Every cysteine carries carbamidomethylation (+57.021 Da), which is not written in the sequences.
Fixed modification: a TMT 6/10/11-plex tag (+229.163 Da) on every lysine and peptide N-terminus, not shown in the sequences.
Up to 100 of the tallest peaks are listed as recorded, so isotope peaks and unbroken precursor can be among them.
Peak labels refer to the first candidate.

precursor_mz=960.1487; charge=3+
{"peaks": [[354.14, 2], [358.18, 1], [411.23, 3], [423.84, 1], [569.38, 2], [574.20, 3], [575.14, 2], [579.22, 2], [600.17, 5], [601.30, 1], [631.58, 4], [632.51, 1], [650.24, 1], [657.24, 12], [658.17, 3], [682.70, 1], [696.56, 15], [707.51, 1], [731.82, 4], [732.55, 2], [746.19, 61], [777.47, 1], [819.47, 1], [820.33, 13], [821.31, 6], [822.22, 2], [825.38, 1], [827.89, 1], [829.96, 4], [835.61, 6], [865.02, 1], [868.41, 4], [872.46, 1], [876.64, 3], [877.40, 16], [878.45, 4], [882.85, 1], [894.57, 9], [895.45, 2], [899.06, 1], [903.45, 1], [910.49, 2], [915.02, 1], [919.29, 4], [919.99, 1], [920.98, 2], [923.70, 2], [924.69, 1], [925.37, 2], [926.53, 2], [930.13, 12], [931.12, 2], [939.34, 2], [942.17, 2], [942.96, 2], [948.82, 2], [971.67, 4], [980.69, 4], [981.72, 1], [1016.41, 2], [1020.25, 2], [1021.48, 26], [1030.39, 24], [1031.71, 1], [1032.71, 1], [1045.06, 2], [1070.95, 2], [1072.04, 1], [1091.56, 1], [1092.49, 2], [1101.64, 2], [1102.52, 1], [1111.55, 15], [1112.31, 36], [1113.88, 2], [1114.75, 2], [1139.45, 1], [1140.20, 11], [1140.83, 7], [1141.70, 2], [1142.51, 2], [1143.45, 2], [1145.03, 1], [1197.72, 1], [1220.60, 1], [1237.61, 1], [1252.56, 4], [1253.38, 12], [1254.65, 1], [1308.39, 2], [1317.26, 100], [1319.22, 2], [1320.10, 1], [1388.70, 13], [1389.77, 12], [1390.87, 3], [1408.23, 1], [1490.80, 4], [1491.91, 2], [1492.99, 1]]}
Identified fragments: y6 600.17, y7 657.24, y8 820.33, y9 919.29, y14 1388.70, b8^2 574.20, b10^2 696.56, b11 1490.80, b11^2 746.19, b13^2 829.96, b14^2 894.57, b15^2 930.13, b16^2 980.69, b17^2 1030.39, b18^2 1111.55, b19^2 1140.20, b22^2 1252.56, b16-18^2 971.67, b17-18^2 or b17-17^2 1021.48, y6 13C 601.30, y7 13C 658.17, y8 13C 821.31, y14 13C 1389.77, b11 13C 1491.91
Best match: VLHAPVDWDEVPAEATVYGPGAQPM
Chance of being right: 99%
Modifications: only the fixed ones | Theoretical neutral mass: 2877.4210 Da | Precursor mass error: +1.1 ppm | Explained intensity: 48% | Backbone bonds with an ion: 11 of 24 | From protein: 4-alpha-glucanotransferase (PAPYR_1866, A0ABQ8UTR8) | Residues: 268-292 | Taxon: Paratrimastix pyriformis | Precursor neutral mass: 2877.424 Da | Cleavage: one end was not made by the enzyme | Order not shown by the fragments: V1-W8, D9-E10, P12-A13, P20-A22, Q23-M25

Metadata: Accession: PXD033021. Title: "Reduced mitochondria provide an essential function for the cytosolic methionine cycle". Organism: Paratrimastix pyriformis. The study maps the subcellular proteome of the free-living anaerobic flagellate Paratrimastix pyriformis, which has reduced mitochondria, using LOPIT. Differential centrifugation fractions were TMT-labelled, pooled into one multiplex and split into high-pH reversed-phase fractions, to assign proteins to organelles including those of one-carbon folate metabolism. Protease for the digest: trypsin. Instrument: Orbitrap Fusion, CID. Expect fragment mass errors of up to 0.5 m/z.